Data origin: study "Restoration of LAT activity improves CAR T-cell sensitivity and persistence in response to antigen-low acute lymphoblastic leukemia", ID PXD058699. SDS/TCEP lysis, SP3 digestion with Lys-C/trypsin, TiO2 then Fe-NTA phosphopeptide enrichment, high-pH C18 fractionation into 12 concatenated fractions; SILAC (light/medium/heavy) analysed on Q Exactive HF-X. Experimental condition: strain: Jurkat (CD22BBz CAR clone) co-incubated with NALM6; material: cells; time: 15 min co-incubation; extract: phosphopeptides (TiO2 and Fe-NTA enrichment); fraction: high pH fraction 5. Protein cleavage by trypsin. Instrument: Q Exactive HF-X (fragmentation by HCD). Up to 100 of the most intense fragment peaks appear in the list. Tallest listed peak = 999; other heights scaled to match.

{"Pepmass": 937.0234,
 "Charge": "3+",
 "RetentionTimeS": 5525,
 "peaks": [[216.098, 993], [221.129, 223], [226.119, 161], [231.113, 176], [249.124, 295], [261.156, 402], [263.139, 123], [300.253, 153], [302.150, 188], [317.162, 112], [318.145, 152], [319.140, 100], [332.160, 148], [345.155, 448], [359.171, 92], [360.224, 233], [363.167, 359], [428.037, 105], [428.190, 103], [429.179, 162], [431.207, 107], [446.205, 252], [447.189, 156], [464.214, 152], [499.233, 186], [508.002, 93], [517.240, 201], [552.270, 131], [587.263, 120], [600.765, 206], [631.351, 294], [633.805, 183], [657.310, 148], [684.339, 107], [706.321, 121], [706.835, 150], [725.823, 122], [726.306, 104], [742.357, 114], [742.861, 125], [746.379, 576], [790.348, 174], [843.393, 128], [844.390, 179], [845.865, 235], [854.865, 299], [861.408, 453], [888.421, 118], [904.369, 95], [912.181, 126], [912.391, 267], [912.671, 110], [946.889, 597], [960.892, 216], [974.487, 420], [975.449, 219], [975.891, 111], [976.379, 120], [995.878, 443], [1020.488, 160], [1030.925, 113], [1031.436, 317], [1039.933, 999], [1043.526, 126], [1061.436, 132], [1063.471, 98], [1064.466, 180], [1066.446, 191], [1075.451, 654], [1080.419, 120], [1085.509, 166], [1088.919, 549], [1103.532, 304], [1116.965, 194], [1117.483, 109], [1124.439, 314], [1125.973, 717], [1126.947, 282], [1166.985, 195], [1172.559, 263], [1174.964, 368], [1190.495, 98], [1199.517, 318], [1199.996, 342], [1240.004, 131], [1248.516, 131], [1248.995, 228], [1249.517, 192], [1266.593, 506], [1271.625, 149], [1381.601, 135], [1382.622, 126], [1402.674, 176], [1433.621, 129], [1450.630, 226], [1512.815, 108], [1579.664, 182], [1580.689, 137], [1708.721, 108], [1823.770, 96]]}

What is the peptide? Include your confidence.
NTFTAWS[+79.9663]DEES[+79.9663]DYEIDDRDVNK (confidence 99%)

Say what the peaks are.
216.098 [b2], 746.379 [y6], 1088.919 [y17-H3PO4 2+], 1266.593 [y10], 861.408 [y7], 345.155 [b3-H2O], 995.878 [y16-H3PO4 2+], 974.487 [y8], 261.156 [y2], 1174.964 [y19-H3PO4 2+], 363.167 [b3], 1124.439 [y18-H3PO4 2+], 1103.532 [y9], 854.865 [y14-H3PO4 2+], 249.124 [int. TF], 631.351 [y5], 446.205 [b4-H2O], 360.224 [y3], 221.129 [int. TF-CO], 517.240 [b5-H2O], 633.805 [y10 2+], 231.113 [int. TF-H2O], 790.348 [b7-H3PO4], 447.189 [b4-NH3], 464.214 [b4], 552.270 [y9 2+], 843.393 [y7-H2O], 725.823 [y12-H3PO4 2+], 1708.721 [y14-H3PO4], 431.207 [y7 2+], 1823.770 [y15-H3PO4], 904.369 [precursor-H3PO4 3+], 359.171 [int. TAW]

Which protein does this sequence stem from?
La-related protein 1 (LARP1, Q6PKG0), residues 621 to 642.

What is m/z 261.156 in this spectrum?
m/z 261.156 corresponds to y2, i.e. the last 2 residues (NK), charge 1+.

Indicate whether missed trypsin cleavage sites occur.
1 missed, following R18.